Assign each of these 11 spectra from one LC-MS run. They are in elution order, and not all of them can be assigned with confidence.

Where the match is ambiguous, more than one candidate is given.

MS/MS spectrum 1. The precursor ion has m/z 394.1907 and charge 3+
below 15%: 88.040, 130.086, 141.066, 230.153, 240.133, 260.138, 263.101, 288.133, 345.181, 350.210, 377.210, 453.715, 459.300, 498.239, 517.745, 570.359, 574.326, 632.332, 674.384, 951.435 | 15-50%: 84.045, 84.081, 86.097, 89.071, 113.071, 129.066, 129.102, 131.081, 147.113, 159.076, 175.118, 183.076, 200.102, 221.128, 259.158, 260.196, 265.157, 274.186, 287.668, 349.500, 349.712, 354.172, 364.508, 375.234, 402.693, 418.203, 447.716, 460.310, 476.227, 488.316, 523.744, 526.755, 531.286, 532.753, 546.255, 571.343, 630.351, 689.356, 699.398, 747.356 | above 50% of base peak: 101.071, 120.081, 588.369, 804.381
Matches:
#1 AGTFDDDK(+57.02)VR 75%
Neutral mass: 1179.550 Da
Fragment annotation: immonium D 88.04, a2 101.07, immonium F 120.08, b2 129.07, y1 175.12, y3^2 230.15, y2 274.19, y4^2 287.67, y5^2 345.18, y6^2 402.69, y3 459.30, y7^2 476.23, y8-H2O^2 517.75, y8^2 526.76, y9-H2O^2 546.26, y4 574.33, y5 689.36, y6 804.38, y7 951.44

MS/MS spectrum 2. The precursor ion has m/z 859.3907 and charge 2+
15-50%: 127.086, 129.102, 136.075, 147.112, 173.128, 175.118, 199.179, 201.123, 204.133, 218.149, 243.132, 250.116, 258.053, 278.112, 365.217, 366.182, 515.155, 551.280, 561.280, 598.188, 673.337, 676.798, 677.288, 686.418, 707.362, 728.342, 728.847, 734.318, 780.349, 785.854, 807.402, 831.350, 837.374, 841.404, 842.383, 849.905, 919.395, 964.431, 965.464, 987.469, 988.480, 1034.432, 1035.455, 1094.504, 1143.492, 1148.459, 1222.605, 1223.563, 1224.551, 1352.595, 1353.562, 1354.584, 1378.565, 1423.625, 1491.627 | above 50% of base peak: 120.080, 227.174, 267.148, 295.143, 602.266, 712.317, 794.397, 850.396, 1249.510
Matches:
#1 FFAEEEK(+57.02)NDADFAK 65%
#2 FFAEEEKND(+57.02)ADFAK 10%
Too few site-determining ions to place the modification firmly.
Neutral mass: 1716.767 Da
Fragment annotation (top candidate): immonium F 120.08, y1-H2O 129.10, y1 147.11, y2-NH3 201.12, y2 218.15, a2 267.15, b2 295.14, y3 365.22, b3 366.18, y5 551.28, y11^2 676.80, y12^2 712.32, y7 780.35, y13^2 785.85, y8 965.46, y9 1094.50, y11 1352.60, b11 1353.56, y12 1423.63

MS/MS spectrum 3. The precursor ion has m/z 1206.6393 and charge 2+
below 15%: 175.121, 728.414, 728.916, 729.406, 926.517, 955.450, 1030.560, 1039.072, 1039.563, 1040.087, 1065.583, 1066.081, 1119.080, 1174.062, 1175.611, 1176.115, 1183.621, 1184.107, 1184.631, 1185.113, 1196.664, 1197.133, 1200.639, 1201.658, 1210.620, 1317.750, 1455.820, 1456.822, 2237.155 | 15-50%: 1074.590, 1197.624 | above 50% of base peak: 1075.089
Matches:
#1 FDAPQGPIEVRPNHHISQIVR at M+2 90%
Calculated monoisotopic mass: 2409.2666 Da | Cleavages seen: 6 of 20 | Neutral mass: 2411.264 Da (M+2 peak)
Fragment annotation: y1 175.12, y12^2 728.41, y12^2 isotope 728.92, y16^2 926.52, b9 955.45, y18-NH3^2 1030.56, y18^2 1039.07, y19-H2O^2 1065.58, y19-NH3^2 1066.08, y19^2 1074.59, y19^2 isotope 1075.09, y10-NH3 1183.62, y10-NH3 isotope 1184.63, precursor-NH3^2 1197.13, b11 1210.62, y12 1455.82, y12 isotope 1456.82

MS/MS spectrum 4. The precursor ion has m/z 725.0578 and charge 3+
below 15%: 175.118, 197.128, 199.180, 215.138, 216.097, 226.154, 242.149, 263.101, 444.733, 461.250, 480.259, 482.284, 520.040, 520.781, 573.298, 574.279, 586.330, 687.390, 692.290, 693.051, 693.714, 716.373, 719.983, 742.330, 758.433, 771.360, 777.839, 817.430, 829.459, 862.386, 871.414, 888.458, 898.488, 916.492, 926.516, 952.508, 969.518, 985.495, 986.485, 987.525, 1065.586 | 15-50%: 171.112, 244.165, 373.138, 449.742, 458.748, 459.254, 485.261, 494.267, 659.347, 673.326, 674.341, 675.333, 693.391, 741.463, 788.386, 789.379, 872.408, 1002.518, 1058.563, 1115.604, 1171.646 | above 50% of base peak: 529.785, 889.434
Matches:
#1 AVAIM(+15.99)K(+57.02)AASAALITNTNSQPK 70%
Neutral mass: 2172.152 Da
Fragment annotation: b2 171.11, internal IT-H2O 197.13, internal IT 215.14, internal TN 216.10, y2-H2O 226.15, b3 242.15, y2 244.17, b9-H2O^2 449.74, b9^2 458.75, y4 459.25, b10-H2O^2 485.26, b10^2 494.27, b11-H2O^2 520.78, b11^2 529.79, y5 573.30, b12^2 586.33, y6 674.34, b6 687.39, b14^2 693.39, y7-NH3 771.36, y7 788.39, b8 829.46, y8-NH3 872.41, y8 889.43, b9 916.49, b10-H2O 969.52, y9-NH3 985.50, b10 987.53, y9 1002.52, b11 1058.56, y10 1115.60, b12 1171.65

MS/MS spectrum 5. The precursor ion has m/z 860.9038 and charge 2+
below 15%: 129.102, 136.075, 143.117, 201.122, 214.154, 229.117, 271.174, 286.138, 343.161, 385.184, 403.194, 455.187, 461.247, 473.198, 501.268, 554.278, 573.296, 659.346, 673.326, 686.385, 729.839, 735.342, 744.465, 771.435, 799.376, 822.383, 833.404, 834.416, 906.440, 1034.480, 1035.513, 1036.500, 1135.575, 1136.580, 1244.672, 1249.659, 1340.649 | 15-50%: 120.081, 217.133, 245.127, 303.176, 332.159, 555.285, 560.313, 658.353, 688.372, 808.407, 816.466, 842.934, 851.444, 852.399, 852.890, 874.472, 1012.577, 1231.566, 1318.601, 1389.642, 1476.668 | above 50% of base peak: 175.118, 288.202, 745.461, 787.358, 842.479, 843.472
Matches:
#1 FPSASD(-18.01)MESVQGSIQR 50%
#2 FPSASDME(-18.01)SVQGSIQR 35%
Too few site-determining ions to place the modification firmly.
Neutral mass: 1719.793 Da
Fragment annotation (top candidate): immonium F 120.08, y1 175.12, a2 217.13, b2 245.13, y2 303.18, b3 332.16, internal PSAS 343.16, b4-H2O 385.18, b4 403.19, y5 560.31, y6 688.37, y14-H2O^2 729.84, y15^2 787.36, y8 874.47, y11 1231.57, y12 1318.60, y13 1389.64, y14 1476.67

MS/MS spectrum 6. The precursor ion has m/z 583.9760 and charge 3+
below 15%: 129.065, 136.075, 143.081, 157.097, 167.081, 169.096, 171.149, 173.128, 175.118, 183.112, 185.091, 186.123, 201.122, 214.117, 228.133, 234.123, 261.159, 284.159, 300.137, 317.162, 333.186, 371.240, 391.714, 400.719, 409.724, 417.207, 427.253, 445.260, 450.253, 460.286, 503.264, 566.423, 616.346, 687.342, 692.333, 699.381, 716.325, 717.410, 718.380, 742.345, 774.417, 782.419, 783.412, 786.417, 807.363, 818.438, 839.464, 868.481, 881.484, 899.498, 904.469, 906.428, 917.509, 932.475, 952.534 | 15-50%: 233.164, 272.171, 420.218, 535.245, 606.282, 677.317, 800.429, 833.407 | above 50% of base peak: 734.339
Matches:
#1 MK(+57.02)SVITTVVGAADSASR 45%
#2 (+57.02)-MKSVITTVVGAADSASR 25%
Too few site-determining ions to place the modification firmly.
Neutral mass: 1748.906 Da
Fragment annotation (top candidate): internal GA 129.07, internal AA 143.08, internal VG 157.10, internal TV-CO 173.13, y1 175.12, internal TV-H2O 183.11, internal TV 201.12, internal VGA 228.13, b2-NH3 300.14, b2 317.16, y3 333.19, b7-H2O^2 400.72, b7^2 409.72, y9^2 417.21, y4 420.22, b8-H2O^2 450.25, b4 503.26, y5 535.25, y6 606.28, b5 616.35, y7 677.32, b6-H2O 699.38, y8-H2O 716.33, y8 734.34, b7-H2O 800.43, b7 818.44, y9 833.41, b8-H2O 899.50, b8 917.51, y10 932.48

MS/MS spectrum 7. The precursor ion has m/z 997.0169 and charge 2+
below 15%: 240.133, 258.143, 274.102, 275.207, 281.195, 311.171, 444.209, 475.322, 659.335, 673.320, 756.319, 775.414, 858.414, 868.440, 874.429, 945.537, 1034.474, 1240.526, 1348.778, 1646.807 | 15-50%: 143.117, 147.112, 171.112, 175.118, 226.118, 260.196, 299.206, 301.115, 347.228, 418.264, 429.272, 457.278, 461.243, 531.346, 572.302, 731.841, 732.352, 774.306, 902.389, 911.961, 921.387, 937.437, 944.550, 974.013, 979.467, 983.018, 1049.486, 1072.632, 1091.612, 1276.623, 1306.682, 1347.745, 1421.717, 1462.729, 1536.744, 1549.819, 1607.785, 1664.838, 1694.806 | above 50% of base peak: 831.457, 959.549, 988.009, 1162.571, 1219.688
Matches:
#1 KAVSADSS(+27.99)GAFIGGGELASLK 75%
#2 KAVSADS(+27.99)SGAFIGGGELASLK 10%
Too few site-determining ions to place the modification firmly.
Neutral mass: 1992.019 Da
Fragment annotation (top candidate): internal AV-CO 143.12, y1 147.11, internal AV 171.11, internal AVS-H2O 240.13, internal AVS 258.14, y2 260.20, internal SAD 274.10, b3-H2O 281.20, b3 299.21, internal GGGE 301.12, y3 347.23, y4 418.26, b5 457.28, y5 531.35, b6 572.30, b7 659.34, b16^2 731.84, y9 831.46, b19-H2O^2 858.41, y10 944.55, precursor-H2O^2 988.01, b11 1049.49, y11 1091.61, b12 1162.57, b14 1276.62, y15 1421.72, y16 1536.74, y17 1607.79, b18 1646.81, y18 1694.81

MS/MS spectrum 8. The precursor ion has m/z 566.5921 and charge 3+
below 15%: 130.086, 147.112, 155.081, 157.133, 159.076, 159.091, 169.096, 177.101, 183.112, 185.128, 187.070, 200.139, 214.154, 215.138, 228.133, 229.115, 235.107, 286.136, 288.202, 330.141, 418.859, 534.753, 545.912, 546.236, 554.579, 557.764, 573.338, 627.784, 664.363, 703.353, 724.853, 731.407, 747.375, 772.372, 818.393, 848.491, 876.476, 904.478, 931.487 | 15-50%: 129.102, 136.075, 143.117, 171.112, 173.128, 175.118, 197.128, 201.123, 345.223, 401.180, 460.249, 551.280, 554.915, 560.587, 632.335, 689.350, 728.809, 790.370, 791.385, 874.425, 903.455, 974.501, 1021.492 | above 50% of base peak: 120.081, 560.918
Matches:
#1 QLSDADVTEQIDGLR with a calcium ion in place of two protons (+37.947 Da); the site is not settled 75%
Neutral mass: 1696.754 Da
Fragment annotation: y1 175.12, a2 214.15, y2 288.20, y3 345.22, y4 460.25, precursor-H2O^3 560.59, precursor-NH3^3 560.92, y5 573.34, y11^2 627.78, y13^2 728.81, y8 931.49

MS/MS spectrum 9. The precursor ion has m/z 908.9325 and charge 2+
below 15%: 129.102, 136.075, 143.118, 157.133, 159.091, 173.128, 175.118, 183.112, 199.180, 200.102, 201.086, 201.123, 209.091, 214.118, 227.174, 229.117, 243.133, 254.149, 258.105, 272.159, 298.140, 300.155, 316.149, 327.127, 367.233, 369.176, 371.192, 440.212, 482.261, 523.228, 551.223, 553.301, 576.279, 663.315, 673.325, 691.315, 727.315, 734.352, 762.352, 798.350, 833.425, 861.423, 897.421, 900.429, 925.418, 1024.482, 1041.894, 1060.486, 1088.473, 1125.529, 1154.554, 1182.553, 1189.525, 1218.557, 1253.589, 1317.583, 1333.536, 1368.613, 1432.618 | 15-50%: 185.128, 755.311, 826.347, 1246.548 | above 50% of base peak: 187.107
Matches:
#1 ALSIDAGTYVAGFS(+27.99)NM(+15.99)R 85%
Calculated monoisotopic mass: 1815.8461 Da | Precursor mass error: +2.4 ppm | Cleavages seen: 12 of 16 | Neutral mass: 1815.850 Da
Fragment annotation: immonium Y 136.08, a2 157.13, y1 175.12, b2 185.13, b3-H2O 254.15, b3 272.16, internal SID-H2O 298.14, internal IDA 300.16, internal SID 316.15, b4-H2O 367.23, b5-H2O 482.26, y4 551.22, b6-H2O 553.30, y6-CH4SO 691.32, y6 755.31, y7-CH4SO 762.35, y7 826.35, y8-CH4SO 861.42, y8 925.42, y9-CH4SO 1024.48, y9 1088.47, y10-CH4SO 1125.53, y11-CH4SO 1182.55, y10 1189.53, y11 1246.55, y12-CH4SO 1253.59, y12 1317.58, y13-CH4SO 1368.61, y13 1432.62

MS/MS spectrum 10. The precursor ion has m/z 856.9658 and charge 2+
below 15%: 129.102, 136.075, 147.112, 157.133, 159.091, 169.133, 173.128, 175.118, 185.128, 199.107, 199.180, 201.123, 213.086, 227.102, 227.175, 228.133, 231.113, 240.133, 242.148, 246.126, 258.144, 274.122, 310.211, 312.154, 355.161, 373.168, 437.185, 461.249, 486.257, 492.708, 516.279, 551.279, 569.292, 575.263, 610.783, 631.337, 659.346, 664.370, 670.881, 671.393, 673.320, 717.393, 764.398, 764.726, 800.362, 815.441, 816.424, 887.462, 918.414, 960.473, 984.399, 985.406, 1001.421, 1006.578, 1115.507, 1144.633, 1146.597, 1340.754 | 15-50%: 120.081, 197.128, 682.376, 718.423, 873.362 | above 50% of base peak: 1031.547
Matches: unassigned
Neutral mass: 1711.917 Da

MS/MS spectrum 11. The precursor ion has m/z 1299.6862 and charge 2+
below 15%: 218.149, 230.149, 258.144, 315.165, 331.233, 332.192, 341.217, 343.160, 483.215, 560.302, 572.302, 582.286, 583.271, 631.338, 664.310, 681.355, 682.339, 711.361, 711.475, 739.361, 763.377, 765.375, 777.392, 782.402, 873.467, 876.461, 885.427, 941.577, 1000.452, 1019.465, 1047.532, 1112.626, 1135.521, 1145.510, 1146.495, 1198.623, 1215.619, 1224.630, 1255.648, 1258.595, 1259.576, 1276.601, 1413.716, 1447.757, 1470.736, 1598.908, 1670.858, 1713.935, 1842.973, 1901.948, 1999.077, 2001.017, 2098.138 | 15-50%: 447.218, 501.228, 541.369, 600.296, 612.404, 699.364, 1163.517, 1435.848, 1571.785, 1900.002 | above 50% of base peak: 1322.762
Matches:
#1 SLGGE(+57.02)VVGEDYLPLGNTEVAPIIAK 35%
#2 (+57.02)-SLGGEVVGEDYLPLGNTEVAPIIAK 30%
Too few site-determining ions to place the modification firmly.
Neutral mass: 2597.358 Da
Fragment annotation (top candidate): y2 218.15, a3 230.15, b3 258.14, b4 315.17, y3 331.23, internal GE(+57.02)V 343.16, b5-H2O 483.22, b5 501.23, y5 541.37, a6 572.30, b6-H2O 582.29, b6 600.30, y6 612.40, b7-H2O 681.36, b7 699.36, y7 711.48, b9 885.43, b10 1000.45, y11 1112.63, a11 1135.52, b11-H2O 1145.51, b11 1163.52, b12-H2O 1258.60, b12 1276.60, y13 1322.76, y14 1435.85, y15 1598.91, y16 1713.94, y17 1842.97, y18 1900.00, y19 1999.08, y20 2098.14

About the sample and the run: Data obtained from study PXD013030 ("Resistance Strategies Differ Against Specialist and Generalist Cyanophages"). The study examines how naturally resistant marine Synechococcus cyanobacteria resist infection by specialist and generalist cyanophages, and whether resistance acts outside the cell (blocking entry) or inside it (arrest during infection). Proteomics was run on cyanobacterial cultures infected with cyanophages, plus an uninfected culture. Sample details: organism: Synechococcus; treatment: cyanophage infection. Digestion protease: trypsin. Fragmentation by HCD; spectra measured on Q Exactive.